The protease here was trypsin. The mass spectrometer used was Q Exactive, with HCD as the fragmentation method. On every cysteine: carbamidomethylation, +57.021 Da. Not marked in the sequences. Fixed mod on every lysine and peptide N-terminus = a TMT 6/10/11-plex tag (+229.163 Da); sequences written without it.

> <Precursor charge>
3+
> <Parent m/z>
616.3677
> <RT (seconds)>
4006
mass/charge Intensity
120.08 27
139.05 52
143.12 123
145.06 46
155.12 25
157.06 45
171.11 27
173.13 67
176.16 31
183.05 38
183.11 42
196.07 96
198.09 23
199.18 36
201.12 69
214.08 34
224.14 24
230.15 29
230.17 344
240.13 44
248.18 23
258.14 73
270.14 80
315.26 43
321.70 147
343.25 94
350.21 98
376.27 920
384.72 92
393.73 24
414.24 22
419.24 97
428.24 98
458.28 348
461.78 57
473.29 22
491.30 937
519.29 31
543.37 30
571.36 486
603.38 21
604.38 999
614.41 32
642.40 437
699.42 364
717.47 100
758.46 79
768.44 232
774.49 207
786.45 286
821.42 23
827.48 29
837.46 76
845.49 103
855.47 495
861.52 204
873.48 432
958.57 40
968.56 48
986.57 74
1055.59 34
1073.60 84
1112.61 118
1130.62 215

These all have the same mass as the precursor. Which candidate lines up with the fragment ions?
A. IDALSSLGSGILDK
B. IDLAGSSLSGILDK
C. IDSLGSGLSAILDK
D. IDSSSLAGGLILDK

B - IDLAGSSLSGILDK.

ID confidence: very high, 99%
Fragment assignments: 143.12 [int. GI-CO], 145.06 [int. GS], 171.11 [int. GI], 173.13 [int. SL-CO], 183.11 [int. SL-H2O], 201.12 [int. SL], 230.17 [cleaved tag], 240.13 [int. LSG-H2O], 258.14 [int. LSG], 315.26 [a1], 343.25 [b1], 376.27 [y1], 458.28 [b2], 473.29 [y2-H2O], 491.30 [y2], 543.37 [a3], 571.36 [b3], 604.38 [y3], 614.41 [a4], 642.40 [b4], 699.42 [b5], 717.47 [y4], 758.46 [a6], 768.44 [b6-H2O], 774.49 [y5], 786.45 [b6], 845.49 [a7], 855.47 [b7-H2O], 861.52 [y6], 873.48 [b7], 958.57 [a8], 968.56 [b8-H2O], 986.57 [b8], 1055.59 [b9-H2O], 1073.60 [b9], 1112.61 [b10-H2O], 1130.62 [b10]